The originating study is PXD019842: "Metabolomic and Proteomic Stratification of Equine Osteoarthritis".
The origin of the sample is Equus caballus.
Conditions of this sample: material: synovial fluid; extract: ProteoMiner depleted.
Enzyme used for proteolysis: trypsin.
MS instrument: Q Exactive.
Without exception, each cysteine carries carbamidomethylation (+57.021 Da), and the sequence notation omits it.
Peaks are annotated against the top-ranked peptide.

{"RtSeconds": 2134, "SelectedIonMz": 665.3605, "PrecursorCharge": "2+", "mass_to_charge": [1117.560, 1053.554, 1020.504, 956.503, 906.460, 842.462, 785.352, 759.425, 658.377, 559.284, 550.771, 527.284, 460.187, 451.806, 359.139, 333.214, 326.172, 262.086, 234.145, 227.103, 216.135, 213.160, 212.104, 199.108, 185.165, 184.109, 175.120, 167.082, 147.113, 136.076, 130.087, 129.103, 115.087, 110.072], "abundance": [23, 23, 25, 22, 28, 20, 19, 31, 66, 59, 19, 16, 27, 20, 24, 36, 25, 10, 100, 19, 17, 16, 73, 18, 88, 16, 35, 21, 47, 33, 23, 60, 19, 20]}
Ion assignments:
y1 +K	147.113
y2 +S	234.145
y3 +V	333.214
y6 +PEV	658.377
y7 +T	759.425
y8 +M[Oxidation]	906.460
y9 +N	1020.504
y10 +P	1117.560
y10^2+	559.284
b2 +LV	213.160
y1-H2O	129.103
y1-NH3	130.087
y2-H2O	216.135
y8-CH4SO	842.462
y9-CH4SO	956.503
y10-CH4SO	1053.554
y10-CH4SO^2+	527.284
y10-NH3^2+	550.771
a2	185.165
internal PN-CO	184.109
internal TP	199.108
internal PN	212.104
internal PE	227.103
internal NM[Oxidation]	262.086
internal PEV	326.172
internal PNM[Oxidation]	359.139
internal PNM[Oxidation]T	460.187
Candidate: LVPNM[Oxidation]TPEVVSK, 99%
Mods: oxidation on M5; Monoisotopic mass: 1328.7010 Da; Explained intensity: 85%; Bonds covered: 8 of 11; Measured neutral mass: 1328.706 Da